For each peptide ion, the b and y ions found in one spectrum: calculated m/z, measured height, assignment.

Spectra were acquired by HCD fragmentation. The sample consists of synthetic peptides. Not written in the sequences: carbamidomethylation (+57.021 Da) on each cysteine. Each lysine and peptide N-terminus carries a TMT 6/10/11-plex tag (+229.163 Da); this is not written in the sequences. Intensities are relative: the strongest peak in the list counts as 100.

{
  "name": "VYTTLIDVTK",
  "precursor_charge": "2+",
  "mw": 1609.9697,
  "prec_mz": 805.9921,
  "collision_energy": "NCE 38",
  "peak_list": [[329.239,100,"b1"],[576.392,73,"y3"],[376.276,51,"y1"],[477.323,50,"y2"],[492.302,47,"b2"],[691.419,42,"y4"],[694.397,40,"b4"],[807.481,40,"b5"],[1035.592,39,"b7"],[593.350,32,"b3"],[804.503,30,"y5"],[920.565,17,"b6"],[1282.746,17,"y9"],[917.587,15,"y6"],[1018.635,14,"y7"],[1119.682,12,"y8"],[1134.661,8,"b8"],[1235.708,4,"b9"]]
}

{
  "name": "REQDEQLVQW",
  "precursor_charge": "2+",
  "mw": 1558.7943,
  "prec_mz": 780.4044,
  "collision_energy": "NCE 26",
  "peak_list": [[678.359,100,"b9(2+)"],[614.330,54,"b8(2+)"],[1227.653,51,"b8"],[564.796,38,"b7(2+)"],[1128.585,18,"b7"],[758.399,16,"b4"],[333.156,14,"y2"],[508.254,13,"b6(2+)"],[1015.501,8,"b6"],[1355.712,8,"b9"],[887.442,6,"b5"],[205.097,4,"y1"],[386.271,2,"b1"],[432.224,2,"y3"],[444.225,2,"b5(2+)"],[515.314,2,"b2"],[802.409,2,"y6"]]
}

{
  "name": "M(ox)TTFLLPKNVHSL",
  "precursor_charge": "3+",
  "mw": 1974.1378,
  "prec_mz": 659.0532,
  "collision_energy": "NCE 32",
  "peak_list": [[810.483,100,"b10(2+)"],[356.193,75,"y3"],[512.311,74,"y7(2+)"],[110.071,70,"imm. H"],[839.453,64,"b5"],[726.369,53,"b4"],[760.949,49,"b9(2+)"],[1023.615,48,"y7"],[952.538,28,"b6"],[703.928,17,"b8(2+)"],[219.134,12,"y2"],[579.301,12,"b3"],[568.853,11,"y8(2+)"],[879.013,11,"b11(2+)"],[455.261,6,"y4"],[377.206,5,"b1"],[749.453,5,"y11(2+)"],[926.562,5,"y6"],[1136.699,4,"y8"],[625.395,3,"y9(2+)"],[799.977,3,"y12(2+)"],[132.102,2,"y1"],[478.253,2,"b2"],[698.929,2,"y10(2+)"]]
}

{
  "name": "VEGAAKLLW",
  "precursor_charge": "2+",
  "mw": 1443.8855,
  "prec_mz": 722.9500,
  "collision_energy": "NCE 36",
  "peak_list": [[564.363,100,"b7(2+)"],[620.905,79,"b8(2+)"],[507.821,65,"b6(2+)"],[1116.661,35,"y8"],[329.239,33,"b1"],[458.281,32,"b2"],[987.619,27,"y7"],[586.340,24,"b4"],[657.377,21,"b5"],[788.523,14,"y4"],[515.303,11,"b3"],[930.597,8,"y6"],[430.284,6,"y5(2+)"],[1014.635,3,"b6"],[205.097,2,"y1"],[318.181,2,"y2"],[1127.719,2,"b7"]]
}

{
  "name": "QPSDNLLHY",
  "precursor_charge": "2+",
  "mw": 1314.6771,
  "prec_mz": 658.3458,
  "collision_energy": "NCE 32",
  "peak_list": [[997.552,100,"b7"],[884.468,76,"b6"],[319.140,60,"y2"],[771.383,47,"b5"],[358.229,22,"b1"],[657.341,21,"b4"],[567.809,11,"b8(2+)"],[958.463,8,"y8"],[182.081,5,"y1"],[432.224,5,"y3"],[542.314,3,"b3"],[659.351,3,"y5"],[545.308,2,"y4"]]
}

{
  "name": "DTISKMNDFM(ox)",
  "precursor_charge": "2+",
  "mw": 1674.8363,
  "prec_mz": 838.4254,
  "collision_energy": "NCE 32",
  "peak_list": [[682.368,100,"b8(2+)"],[755.902,18,"b9(2+)"],[345.197,9,"b1"],[624.855,9,"b7(2+)"],[646.361,7,"b4"],[446.245,6,"b2"],[502.313,6,"b5(2+)"],[567.833,6,"b6(2+)"],[559.329,5,"b3"],[1117.522,3,"y7"],[1331.654,2,"y9"],[166.053,1,"y1"],[1003.619,1,"b5"],[1030.490,1,"y6"]]
}

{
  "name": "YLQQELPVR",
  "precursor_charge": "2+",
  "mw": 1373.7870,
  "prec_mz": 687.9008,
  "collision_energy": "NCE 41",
  "peak_list": [[175.119,100,"y1"],[393.234,84,"b1"],[634.376,77,"b3"],[506.318,71,"b2"],[891.477,70,"b5"],[484.324,62,"y4"],[762.435,55,"b4"],[371.240,43,"y3"],[982.568,23,"y8"],[1004.561,15,"b6"],[869.484,14,"y7"],[741.425,11,"y6"],[613.367,10,"y5"],[274.187,4,"y2"]]
}